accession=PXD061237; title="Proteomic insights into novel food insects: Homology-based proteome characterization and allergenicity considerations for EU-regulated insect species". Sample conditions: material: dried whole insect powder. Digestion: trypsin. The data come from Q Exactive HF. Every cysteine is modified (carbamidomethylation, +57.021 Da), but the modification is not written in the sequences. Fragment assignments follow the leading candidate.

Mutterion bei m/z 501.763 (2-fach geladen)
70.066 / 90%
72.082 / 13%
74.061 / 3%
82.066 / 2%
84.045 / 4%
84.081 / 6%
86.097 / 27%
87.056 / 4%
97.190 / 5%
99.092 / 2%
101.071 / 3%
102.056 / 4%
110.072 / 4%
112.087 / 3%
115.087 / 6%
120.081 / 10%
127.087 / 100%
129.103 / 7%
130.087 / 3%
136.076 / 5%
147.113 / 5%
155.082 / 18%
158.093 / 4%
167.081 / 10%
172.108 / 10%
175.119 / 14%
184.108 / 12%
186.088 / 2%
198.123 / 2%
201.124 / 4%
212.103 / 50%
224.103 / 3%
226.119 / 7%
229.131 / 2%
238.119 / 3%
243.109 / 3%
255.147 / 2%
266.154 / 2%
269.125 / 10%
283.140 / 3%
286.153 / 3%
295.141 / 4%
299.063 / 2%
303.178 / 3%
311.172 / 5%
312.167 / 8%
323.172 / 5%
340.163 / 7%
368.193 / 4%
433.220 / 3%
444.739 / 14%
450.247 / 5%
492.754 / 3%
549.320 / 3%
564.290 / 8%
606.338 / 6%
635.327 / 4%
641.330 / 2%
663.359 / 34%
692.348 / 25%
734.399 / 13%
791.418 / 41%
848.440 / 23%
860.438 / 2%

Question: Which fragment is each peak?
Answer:
  175.119 y1 +R
  564.290 y4 +QFN
  692.348 y5 +Q
  791.418 y6 +V
  444.739 y7++ +P
  212.103 b2 +NP
  311.172 b3 +V
  158.093 y1-NH3
  87.056 a1
  184.108 a2
  492.754 precursor-H2O++
  70.066 imm(P)
  72.082 imm(V)
  84.045 imm(Q-NH3)
  101.071 imm(Q)
  112.087 imm(R-NH3)
  120.081 imm(F)

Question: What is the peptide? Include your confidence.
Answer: {"NPVQQFNR": 0.98}

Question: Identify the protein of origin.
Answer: tRNA (guanine(26)-N(2))-dimethyltransferase (GEV33_007260, A0A8J6HJK6, Tenebrio molitor), residues 25 to 32; number of other genes with the same peptide: 1.

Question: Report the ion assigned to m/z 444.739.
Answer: The identity of the m/z 444.739 peak is y7++: the last 7 residues (PVQQFNR), charge 2+.

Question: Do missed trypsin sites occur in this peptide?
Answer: None were missed.

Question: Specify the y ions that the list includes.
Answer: y1, y4, y5, y6 and y7.